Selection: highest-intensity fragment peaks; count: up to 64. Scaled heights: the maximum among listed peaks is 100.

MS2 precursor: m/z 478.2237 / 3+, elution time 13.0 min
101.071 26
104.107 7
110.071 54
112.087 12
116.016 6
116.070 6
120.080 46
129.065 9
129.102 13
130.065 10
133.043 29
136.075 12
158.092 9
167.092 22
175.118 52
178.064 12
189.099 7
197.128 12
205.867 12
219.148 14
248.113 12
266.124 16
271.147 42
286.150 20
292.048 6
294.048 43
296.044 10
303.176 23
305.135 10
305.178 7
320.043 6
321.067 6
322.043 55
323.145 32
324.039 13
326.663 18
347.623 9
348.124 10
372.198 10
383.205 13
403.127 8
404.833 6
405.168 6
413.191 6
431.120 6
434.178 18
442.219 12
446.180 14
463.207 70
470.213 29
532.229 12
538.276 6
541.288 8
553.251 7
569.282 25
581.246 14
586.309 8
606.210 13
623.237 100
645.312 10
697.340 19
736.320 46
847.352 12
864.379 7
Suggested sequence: GAH(+57.02)FVQLC(+57.02)C(+57.02)QR (70%)
Labelled peaks:
m/z 175.12: y1
m/z 303.18: y2
m/z 463.21: y3
m/z 623.24: y4
m/z 736.32: y5
m/z 864.38: y6
m/z 129.07: b2
m/z 323.15: b3
m/z 470.21: b4
m/z 569.28: b5
m/z 697.34: b6
m/z 158.09: y1-17
m/z 286.15: y2-17
m/z 446.18: y3-17
m/z 606.21: y4-17
m/z 847.35: y6-17
m/z 305.14: b3-18
m/z 101.07: a2
m/z 442.22: a4
m/z 541.29: a5
m/z 266.12: int AH(+57.02)
m/z 321.07: int C(+57.02)C(+57.02)
m/z 413.19: int AH(+57.02)F
m/z 110.07: imm. H
m/z 112.09: imm. R-17
m/z 120.08: imm. F
m/z 133.04: imm. C(cam)

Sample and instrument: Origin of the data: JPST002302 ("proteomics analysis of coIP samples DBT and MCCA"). Organism of origin: Mus musculus. Recorded for this sample: genotype: wild type; treatment: anti-MCCA antibody pull-down. Protein digestion was performed with trypsin. Instrument used: Q Exactive. Fragmentation used: HCD.